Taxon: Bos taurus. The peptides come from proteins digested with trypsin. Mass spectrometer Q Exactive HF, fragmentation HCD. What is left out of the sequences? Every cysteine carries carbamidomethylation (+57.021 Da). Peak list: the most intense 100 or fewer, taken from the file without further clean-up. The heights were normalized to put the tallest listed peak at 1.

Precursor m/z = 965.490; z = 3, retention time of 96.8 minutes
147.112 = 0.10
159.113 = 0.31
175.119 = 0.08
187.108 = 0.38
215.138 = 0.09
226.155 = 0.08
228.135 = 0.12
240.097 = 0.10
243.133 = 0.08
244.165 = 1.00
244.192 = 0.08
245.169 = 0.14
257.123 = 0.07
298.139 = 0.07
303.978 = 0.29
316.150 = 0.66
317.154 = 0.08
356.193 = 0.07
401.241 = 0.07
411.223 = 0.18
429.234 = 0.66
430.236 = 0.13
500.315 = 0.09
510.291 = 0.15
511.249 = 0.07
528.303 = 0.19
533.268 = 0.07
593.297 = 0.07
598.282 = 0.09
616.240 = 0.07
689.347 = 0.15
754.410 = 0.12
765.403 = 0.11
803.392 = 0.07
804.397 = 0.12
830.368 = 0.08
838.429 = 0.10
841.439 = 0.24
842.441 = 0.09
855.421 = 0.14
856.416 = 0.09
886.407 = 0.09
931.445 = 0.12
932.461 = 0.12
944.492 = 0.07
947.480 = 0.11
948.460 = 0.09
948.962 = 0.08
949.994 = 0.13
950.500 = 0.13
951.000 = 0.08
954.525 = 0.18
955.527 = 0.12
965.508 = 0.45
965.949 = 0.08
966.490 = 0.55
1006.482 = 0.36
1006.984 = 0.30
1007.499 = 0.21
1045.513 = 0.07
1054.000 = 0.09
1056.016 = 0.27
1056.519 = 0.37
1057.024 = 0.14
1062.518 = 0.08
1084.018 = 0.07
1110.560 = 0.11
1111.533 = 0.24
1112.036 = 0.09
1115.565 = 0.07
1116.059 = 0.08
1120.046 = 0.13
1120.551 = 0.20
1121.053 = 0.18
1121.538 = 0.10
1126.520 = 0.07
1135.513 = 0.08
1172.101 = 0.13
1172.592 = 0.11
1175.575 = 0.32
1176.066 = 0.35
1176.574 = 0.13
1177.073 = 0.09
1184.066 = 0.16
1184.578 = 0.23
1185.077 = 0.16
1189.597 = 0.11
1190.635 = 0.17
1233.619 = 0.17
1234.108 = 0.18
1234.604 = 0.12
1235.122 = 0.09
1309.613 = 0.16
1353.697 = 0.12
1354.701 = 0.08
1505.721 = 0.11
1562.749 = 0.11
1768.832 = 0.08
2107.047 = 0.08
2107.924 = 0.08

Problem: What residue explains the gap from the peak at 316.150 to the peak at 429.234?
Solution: Observed difference: 113.084. Matching residue: leucine or isoleucine (L/I). Residue mass: 113.084.

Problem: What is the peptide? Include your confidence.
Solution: SVELVQQVDEDDAIYHVISPALGGDPK
P(correct): 0.99

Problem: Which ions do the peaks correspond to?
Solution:
m/z 147.112: y1
m/z 244.165: y2
m/z 754.410: y8
m/z 841.439: y9
m/z 954.525: y10
m/z 1006.482: y19(2+)
m/z 1056.016: y20(2+)
m/z 1120.046: y21(2+)
m/z 1184.066: y22(2+)
m/z 1233.619: y23(2+)
m/z 187.108: b2
m/z 316.150: b3
m/z 429.234: b4
m/z 528.303: b5
m/z 226.155: y2-H2O
m/z 1111.533: y21-NH3(2+)
m/z 298.139: b3-H2O
m/z 411.223: b4-H2O
m/z 510.291: b5-H2O
m/z 1062.518: b19-NH3(2+)
m/z 159.113: a2
m/z 401.241: a4
m/z 215.138: internal-EL-CO
m/z 228.135: internal-VQ
m/z 243.133: internal-EL
m/z 257.123: internal-QQ
m/z 356.193: internal-VQQ
m/z 511.249: internal-PALGGD
m/z 245.169: y2 M+1
m/z 317.154: b3 M+1
m/z 430.236: b4 M+1
m/z 842.441: y9 M+1
m/z 955.527: y10 M+1
m/z 1006.984: y19(2+) M+1
m/z 1056.519: y20(2+) M+1
m/z 1057.024: y20(2+) M+2
m/z 1112.036: y21-NH3(2+) M+1
m/z 1120.551: y21(2+) M+1
m/z 1121.053: y21(2+) M+2
m/z 1184.578: y22(2+) M+1
m/z 1185.077: y22(2+) M+2

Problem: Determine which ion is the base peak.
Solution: Identity of m/z 244.165: y2 - the last 2 residues (PK), charge 1+.